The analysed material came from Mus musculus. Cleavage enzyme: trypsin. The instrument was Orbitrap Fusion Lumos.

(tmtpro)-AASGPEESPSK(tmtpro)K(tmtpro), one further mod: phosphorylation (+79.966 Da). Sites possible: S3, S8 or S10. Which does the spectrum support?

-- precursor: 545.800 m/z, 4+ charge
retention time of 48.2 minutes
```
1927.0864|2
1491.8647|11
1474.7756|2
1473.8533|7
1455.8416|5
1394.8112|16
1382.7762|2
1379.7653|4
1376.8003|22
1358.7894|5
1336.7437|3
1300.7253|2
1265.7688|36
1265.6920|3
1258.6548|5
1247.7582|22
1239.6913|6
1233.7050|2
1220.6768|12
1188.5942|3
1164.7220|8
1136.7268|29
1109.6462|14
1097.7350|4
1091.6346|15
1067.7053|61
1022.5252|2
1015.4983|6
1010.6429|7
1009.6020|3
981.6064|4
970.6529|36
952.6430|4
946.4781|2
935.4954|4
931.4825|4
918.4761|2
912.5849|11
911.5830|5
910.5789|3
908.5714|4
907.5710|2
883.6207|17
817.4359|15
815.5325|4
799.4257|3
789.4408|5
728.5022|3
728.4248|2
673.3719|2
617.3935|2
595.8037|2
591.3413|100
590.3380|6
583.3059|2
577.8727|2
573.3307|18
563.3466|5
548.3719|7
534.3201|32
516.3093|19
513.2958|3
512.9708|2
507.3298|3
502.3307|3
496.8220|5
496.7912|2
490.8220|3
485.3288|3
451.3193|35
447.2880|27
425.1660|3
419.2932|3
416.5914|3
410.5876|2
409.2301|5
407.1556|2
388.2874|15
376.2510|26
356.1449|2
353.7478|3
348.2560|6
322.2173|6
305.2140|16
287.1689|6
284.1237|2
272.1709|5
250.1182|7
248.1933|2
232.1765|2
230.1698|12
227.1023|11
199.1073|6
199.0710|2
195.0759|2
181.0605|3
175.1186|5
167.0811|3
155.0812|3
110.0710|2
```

S8 accounts for y3 at 970.6529 and y4 at 1067.7053, which S10 cannot do. Putting the modification on S8 matches b3 at 534.3201, b4 at 591.3413 and b6 at 817.4359; putting it on S3 does not. Site = S8; peptide = (tmtpro)-AASGPEES(ph)PSK(tmtpro)K(tmtpro).

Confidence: 99%
Assigned peaks: internal GP = 155.0812; internal PE-CO = 199.1073; internal PE = 227.1023; internal GPE = 284.1237; intact tag = 305.2140; a1 = 348.2560; internal PEE = 356.1449; b1 = 376.2510; a2 = 419.2932; b2 = 447.2880; y1 = 451.3193; b3-H2O = 516.3093; b3 = 534.3201; a4 = 563.3466; b4-H2O = 573.3307; b4 = 591.3413; internal PSK(tmtpro) = 617.3935; y6-H2O 2+ = 673.3719; a6 = 789.4408; b6-H2O = 799.4257; b6 = 817.4359; y2 = 883.6207; b7 = 946.4781; y3-H2O = 952.6430; y3 = 970.6529; b8-H3PO4 = 1015.4983; y4 = 1067.7053; y5-H3PO4 = 1136.7268; y6-H3PO4 = 1265.7688; y7-H3PO4 = 1394.8112; y7-H2O = 1474.7756; y8-H3PO4 = 1491.8647